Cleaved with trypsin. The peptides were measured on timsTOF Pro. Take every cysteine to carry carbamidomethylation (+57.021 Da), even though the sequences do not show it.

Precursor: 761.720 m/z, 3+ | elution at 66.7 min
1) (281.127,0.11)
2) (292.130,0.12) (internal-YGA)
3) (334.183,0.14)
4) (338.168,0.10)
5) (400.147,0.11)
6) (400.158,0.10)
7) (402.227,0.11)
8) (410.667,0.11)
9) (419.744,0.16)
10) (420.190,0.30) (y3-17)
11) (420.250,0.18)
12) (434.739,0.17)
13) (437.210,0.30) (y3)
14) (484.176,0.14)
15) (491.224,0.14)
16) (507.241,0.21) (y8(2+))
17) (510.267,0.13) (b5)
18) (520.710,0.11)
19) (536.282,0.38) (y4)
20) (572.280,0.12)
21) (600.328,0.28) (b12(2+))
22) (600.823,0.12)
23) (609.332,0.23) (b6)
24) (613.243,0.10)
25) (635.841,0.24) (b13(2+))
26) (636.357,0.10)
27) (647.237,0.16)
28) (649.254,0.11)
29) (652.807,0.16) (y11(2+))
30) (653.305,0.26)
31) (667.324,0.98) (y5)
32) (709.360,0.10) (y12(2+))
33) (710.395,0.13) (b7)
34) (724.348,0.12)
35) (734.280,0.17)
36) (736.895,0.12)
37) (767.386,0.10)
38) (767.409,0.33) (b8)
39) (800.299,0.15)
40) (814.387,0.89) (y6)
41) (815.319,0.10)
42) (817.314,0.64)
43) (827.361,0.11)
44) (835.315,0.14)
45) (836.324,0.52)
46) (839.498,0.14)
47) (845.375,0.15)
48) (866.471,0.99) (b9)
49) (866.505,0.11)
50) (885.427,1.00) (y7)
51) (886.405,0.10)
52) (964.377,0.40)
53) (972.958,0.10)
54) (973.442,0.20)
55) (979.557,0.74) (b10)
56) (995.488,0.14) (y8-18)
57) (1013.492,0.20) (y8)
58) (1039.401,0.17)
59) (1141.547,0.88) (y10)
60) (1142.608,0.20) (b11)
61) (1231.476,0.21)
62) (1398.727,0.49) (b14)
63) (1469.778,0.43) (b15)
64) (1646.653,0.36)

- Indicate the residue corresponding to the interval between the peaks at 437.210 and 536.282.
  The separation is 99.072, consistent with valine (V) at residue mass 99.068.

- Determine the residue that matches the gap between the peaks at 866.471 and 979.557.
  Delta = 113.086; match: leucine or isoleucine (L/I) (residue mass 113.084).

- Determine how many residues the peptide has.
  21 residues long.

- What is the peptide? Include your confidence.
  #1 TATHVVTGVLYGAQAFMVFDR (confidence 99%)

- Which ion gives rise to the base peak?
  m/z 885.427 is assigned as y7, that is, the last 7 residues (AFMVFDR), charge 1+.